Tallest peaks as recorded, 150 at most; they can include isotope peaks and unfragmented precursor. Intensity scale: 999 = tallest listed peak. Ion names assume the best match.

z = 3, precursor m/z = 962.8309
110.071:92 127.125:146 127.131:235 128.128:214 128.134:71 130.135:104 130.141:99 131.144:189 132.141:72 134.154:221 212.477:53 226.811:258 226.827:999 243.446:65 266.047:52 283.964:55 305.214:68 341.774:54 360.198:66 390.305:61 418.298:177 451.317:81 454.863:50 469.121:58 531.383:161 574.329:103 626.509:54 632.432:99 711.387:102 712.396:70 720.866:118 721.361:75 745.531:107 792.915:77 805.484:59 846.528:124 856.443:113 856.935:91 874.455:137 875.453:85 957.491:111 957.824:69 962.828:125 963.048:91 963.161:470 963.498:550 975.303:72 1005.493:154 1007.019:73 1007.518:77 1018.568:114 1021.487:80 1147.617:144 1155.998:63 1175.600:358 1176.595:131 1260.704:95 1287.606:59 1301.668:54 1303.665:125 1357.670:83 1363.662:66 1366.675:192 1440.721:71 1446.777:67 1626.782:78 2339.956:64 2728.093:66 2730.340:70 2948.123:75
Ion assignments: y3 +GQR 360.198, y5 +TL 574.329, y6 +H 711.387, y7 +Y 874.455, y8 +M 1005.493, y10 +GL 1175.600, y11 +Q 1303.665, y12 +H 1440.721, y12(2+) 720.866, y14 +GE 1626.782, b1 +[TMTpro]-I 418.298, b2 +I 531.383, b3 +T 632.432, b5 +VD 846.528, b7 +GD 1018.568, b8 +E 1147.617, b9 +I 1260.704, b11 +GE 1446.777, b13(2+) +HQ 856.443, b16(2+) +GLM 1007.019, a1 390.305, prec(3+) 962.828, immonium H 110.071, whole tag 305.214, reporter 127.125, reporter 127.131, reporter 128.128, reporter 128.134, reporter 130.135, reporter 130.141, reporter 131.144, reporter 132.141, reporter 134.154, y6+i 712.396, y12(2+)+i 721.361, y7+i 875.453, b16(2+)+i 1007.518, y10+i 1176.595
Best candidate: [TMTpro]-IITVDGDEIGEHQGLMYHTLGQR
Reliability: confident, 99%
Mass error: +1.5 ppm | Bond coverage: 15 of 22 | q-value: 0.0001 | Measured neutral mass: 2885.471 Da | Order taken from the database: V4-D5, G6-D7, G10-E11, G14-L15, T19-L20, G21-R23

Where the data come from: For digestion, trypsin was used. Spectra were acquired on Orbitrap Fusion Lumos.